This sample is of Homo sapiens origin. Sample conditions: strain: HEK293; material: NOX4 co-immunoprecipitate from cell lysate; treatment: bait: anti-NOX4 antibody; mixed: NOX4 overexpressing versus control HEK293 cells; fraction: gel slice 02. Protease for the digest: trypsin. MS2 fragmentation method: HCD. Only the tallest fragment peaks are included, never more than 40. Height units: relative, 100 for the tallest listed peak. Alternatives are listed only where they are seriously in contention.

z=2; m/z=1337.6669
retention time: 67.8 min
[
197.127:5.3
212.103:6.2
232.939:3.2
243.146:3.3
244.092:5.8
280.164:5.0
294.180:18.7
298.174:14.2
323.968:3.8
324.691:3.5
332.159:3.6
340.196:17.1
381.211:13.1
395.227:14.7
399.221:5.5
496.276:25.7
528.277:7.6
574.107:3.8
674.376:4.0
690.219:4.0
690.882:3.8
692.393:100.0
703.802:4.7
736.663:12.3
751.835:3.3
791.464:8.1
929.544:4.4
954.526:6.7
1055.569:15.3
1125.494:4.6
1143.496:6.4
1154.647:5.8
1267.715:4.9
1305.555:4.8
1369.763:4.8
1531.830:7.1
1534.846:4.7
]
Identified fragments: 294.18 y2 +FK, 395.23 y3 +T, 496.28 y4 +T, 692.39 y6 +PV, 791.46 y7 +V, 954.53 y8 +Y, 1055.57 y9 +T, 1154.65 y10 +V, 1267.72 y11 +L, 1531.83 y13 +YT, 244.09 b2 +NE, 690.22 b6, 1305.56 b11, 703.80 b12(2+) +T, 674.38 y6-18, 751.84 b13-17(2+), 197.13 VP internal, 212.10 PN internal, 243.15 NK internal, 280.16 PVT-18 internal, 298.17 PVT internal, 340.20 PNK internal, 399.22 PVTT internal
Candidate: NEDEDSPNKLYTLVTYVPVTTFK with an M+1 precursor
Match confidence: 0.90
Next best: -
Elemental formula: C121H185N27O41; Explained intensity: 78%; Backbone bonds with an ion: 13 of 22